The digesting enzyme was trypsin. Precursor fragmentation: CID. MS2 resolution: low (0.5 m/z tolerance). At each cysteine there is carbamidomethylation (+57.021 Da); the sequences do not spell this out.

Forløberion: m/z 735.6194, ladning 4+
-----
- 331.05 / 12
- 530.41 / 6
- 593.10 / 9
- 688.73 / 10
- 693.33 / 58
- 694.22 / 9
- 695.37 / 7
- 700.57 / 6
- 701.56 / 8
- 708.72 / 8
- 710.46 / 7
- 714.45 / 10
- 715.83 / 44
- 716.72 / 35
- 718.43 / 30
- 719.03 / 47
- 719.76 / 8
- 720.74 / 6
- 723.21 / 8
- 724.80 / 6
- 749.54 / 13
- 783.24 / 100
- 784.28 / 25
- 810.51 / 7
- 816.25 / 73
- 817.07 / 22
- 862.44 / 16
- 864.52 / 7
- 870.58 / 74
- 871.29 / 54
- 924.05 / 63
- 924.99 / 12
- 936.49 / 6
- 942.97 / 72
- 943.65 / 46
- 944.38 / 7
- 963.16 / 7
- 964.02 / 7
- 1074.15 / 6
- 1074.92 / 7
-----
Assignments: 530.41 y8++, 936.49 y15++, 1074.15 y17++ +FQ, 783.24 y19+++ +TV, 924.05 y22+++ +CYV, 942.97 y23+++ +G, 331.05 b3 +IGC, 593.10 b5 +YV, 816.25 y20+++ or b20+++, 870.58 y21+++ or y14-H2O++
Peptide call: IGCYVTVFQNISNLRDVFYREMSK
Estimated confidence: very likely
Runners-up: none in contention
Formula: C131H203N35O38S2 | Bonds covered: 7 of 23 | Precursor neutral mass: 2938.448 Da